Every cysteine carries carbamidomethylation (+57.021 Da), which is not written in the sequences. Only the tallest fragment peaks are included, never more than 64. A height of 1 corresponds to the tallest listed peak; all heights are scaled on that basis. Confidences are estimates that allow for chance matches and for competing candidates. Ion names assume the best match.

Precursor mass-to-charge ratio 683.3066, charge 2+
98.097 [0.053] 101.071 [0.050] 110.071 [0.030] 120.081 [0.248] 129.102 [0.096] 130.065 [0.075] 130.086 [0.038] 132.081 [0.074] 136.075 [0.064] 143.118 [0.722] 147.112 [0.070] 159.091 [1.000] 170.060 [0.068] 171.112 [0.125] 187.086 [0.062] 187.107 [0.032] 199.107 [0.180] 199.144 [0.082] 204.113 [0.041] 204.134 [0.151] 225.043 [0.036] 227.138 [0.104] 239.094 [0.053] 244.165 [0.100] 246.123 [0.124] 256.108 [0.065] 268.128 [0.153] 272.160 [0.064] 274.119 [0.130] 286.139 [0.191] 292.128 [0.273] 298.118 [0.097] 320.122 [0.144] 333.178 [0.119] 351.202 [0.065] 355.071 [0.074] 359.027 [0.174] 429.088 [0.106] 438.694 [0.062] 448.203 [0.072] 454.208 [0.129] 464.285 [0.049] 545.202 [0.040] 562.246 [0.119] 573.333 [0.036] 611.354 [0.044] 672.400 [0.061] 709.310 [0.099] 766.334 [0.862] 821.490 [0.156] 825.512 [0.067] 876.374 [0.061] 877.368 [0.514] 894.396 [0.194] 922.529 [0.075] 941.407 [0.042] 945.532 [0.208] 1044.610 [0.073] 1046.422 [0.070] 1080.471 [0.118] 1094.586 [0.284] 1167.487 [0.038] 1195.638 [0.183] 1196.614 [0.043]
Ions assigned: {"y1": 147.112, "y2": 204.134, "y3": 333.178, "y4": 448.203, "y5": 562.246, "y6": 709.310, "y7": 766.334, "y8": 894.396, "y9": 1080.471, "b2": 199.107, "b3": 286.139, "y1-H2O": 129.102, "y1-NH3": 130.086, "y2-NH3": 187.107, "y8-H2O": 876.374, "y8-NH3": 877.368, "y8-H2O 2+": 438.694, "b3-H2O": 268.128, "b4-H2O": 454.208, "a2": 171.112, "internal SW-CO": 246.123, "internal SW-H2O": 256.108, "internal SW": 274.119, "Imm-Q": 101.071, "Imm-F": 120.081, "Imm-W": 159.091}
Matches:
1) (+27.99)-GISWQGFNDEGK (0.85)
2) none of these (0.15)
PTMs: formylation on the N-terminus
Elemental formula: C60H84N16O21
Precursor mass error: -0.8 ppm
Backbone bonds with an ion: 10 of 11
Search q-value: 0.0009
From protein: Hypothetical lipoprotein (Fjoh_0405, A5FMX3)
Residues: 152-163
Order taken from the database: G1-I2

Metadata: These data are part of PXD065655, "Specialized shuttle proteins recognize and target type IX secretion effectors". Sample organism: Flavobacterium johnsoniae. Proteolysis: trypsin. Tandem mass spectra were obtained on Q Exactive Plus. These are deconvoluted peaks, so an ion of higher charge, the precursor included, can appear at its 1+ m/z.